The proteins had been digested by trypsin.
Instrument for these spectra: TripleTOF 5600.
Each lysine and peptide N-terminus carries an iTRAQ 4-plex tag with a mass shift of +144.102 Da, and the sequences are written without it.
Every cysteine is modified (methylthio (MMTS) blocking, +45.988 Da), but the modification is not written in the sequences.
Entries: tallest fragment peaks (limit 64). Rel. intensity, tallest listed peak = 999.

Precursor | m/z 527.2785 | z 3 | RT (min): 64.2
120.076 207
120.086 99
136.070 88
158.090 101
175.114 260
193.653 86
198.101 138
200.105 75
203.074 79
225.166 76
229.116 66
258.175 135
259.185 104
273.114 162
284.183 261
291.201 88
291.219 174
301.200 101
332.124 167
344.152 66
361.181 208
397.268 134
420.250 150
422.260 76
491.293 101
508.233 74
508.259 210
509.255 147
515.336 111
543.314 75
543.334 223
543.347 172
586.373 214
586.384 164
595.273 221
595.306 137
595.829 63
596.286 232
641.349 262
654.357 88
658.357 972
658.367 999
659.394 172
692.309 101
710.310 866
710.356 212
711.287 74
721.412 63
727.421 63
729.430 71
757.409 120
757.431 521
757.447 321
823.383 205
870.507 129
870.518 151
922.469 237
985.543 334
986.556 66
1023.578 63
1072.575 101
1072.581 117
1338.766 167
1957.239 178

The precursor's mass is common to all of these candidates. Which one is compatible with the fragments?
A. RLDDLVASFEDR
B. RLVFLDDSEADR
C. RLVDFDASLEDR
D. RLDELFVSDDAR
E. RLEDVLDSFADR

Option: E; peptide: RLEDVLDSFADR. Count of matched b and y ions: 2 for A, 1 for B, 0 for C, 3 for D and 12 for E.

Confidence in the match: 0.99
Explained peaks:
158.090  y1-NH3
229.116  int LD
273.114  y2-NH3
344.152  y3-NH3
361.181  y3
397.268  b2-NH3
508.259  y4
515.336  a3
543.334  b3
595.273  y5
641.349  b4-NH3
658.367  b4
692.309  y6-H2O
710.310  y6
757.431  b5
823.383  y7
870.518  b6
922.469  y8
985.543  b7
1072.575  b8